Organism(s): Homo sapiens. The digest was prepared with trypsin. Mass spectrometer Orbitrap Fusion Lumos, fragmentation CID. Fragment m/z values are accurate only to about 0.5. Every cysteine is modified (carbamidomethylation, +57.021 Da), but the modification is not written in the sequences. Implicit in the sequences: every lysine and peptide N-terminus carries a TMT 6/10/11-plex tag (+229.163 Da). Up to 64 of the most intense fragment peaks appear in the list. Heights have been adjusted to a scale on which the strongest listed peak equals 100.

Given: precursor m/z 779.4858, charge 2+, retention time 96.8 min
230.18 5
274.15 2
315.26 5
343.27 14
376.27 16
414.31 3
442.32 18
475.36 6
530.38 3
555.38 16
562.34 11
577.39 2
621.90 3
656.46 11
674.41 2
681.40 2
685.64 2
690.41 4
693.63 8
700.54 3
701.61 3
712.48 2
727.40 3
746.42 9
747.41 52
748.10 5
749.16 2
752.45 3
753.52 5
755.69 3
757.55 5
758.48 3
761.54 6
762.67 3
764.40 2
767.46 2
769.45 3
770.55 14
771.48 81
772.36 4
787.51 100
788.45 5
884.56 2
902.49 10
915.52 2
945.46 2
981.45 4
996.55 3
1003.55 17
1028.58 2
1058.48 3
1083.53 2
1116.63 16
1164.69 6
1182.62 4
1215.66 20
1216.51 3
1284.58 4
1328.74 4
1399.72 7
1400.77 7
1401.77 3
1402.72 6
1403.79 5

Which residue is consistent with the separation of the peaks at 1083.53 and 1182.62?
The spacing of 99.09 matches valine (V), whose residue mass is 99.07.

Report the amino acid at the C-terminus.
Lysine (K)

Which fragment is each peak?
y1+ +K at 376.27, y2+ +V at 475.36, y3+ +S at 562.34, y4+ +Q at 690.41, y5+ +P at 787.51, y6+ +D at 902.49, y7+ +T at 1003.55, y8+ +L at 1116.63, y9+ +V at 1215.66, b1+ +I at 343.27, b2+ +V at 442.32, b3+ +L at 555.38, b4+ +T at 656.46, b5+ +D at 771.48, b7+ +PQ at 996.55, b8+ +S at 1083.53, b9+ +V at 1182.62, y5-H2O+ at 769.45, y6-H2O+ at 884.56, b5-H2O+ at 753.52, b9-H2O+ at 1164.69, a1+ at 315.26, a2+ at 414.31, p-H2O++ at 770.55, b5+ isotope at 772.36, y5+ isotope at 788.45, y9+ isotope at 1216.51

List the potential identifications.
IVLTDPQSVK [99%]